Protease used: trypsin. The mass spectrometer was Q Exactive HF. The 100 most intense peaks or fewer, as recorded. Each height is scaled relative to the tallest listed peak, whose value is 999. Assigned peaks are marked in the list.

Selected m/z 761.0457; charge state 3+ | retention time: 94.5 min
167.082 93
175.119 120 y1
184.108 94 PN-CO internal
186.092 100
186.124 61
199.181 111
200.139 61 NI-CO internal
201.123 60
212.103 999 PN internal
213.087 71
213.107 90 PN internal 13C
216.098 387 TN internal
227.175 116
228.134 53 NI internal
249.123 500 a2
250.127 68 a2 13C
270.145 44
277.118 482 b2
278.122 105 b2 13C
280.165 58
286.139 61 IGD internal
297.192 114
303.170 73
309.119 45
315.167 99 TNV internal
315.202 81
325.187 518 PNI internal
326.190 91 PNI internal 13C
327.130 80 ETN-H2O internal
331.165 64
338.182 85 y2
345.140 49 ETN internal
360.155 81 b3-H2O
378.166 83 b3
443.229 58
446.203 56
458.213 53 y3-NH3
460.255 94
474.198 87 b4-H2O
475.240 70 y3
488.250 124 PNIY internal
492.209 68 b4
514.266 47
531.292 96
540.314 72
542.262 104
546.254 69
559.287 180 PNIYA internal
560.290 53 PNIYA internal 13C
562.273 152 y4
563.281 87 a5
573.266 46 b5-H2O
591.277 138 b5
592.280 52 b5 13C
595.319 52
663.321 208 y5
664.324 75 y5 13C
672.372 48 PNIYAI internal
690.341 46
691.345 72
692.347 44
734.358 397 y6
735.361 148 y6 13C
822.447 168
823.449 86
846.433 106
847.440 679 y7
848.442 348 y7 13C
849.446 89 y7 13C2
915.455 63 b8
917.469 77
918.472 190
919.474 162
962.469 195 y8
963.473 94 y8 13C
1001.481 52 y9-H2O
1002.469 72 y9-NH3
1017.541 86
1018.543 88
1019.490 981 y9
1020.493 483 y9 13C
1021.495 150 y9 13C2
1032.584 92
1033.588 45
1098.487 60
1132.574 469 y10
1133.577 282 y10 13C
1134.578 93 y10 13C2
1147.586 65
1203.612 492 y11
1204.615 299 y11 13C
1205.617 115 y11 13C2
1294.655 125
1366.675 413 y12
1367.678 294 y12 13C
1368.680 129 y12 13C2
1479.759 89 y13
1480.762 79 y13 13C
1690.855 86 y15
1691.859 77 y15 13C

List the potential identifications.
FETNVPNIYAIGDIATSHYR
How sure: secure
Could also be: none close

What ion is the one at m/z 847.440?
At m/z 847.440 the ion is y7, which denotes the last 7 residues (IATSHYR), charge 1+.

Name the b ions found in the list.
b2, b3, b4, b5 and b8.

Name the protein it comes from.
Coenzyme A disulfide reductase (cdr, Q99VC0), residues 265 to 284.